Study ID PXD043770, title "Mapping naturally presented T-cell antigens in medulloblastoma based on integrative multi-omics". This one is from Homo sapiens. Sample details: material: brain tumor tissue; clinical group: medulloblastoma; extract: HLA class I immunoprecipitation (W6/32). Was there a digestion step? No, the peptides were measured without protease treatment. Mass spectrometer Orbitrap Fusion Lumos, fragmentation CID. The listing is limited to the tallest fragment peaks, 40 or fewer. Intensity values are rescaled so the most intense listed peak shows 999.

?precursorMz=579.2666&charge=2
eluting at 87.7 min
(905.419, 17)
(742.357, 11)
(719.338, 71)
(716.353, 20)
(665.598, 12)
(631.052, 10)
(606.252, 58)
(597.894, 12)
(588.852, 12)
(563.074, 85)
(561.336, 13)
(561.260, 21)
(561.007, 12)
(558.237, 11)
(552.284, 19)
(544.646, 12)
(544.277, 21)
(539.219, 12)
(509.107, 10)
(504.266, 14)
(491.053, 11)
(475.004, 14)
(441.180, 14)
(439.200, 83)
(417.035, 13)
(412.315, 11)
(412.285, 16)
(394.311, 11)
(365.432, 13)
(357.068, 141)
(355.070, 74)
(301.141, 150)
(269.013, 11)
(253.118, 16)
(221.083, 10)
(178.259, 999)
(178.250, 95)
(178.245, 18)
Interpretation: TENNFIWSF
Reliability: 0.90
Error: -0.2 ppm
Explained intensity: 12%
Source protein: Adhesion G protein-coupled receptor L4 (ADGRL4, Q9HBW9)
Protein positions: 566-574
Species: Homo sapiens
Measured neutral mass: 1156.519 Da
Order not shown by the fragments: T1-F5, S8-F9
Annotation: y2 253.118, y3 439.200, y4 552.284, b5 606.252, b6 719.338, b7 905.419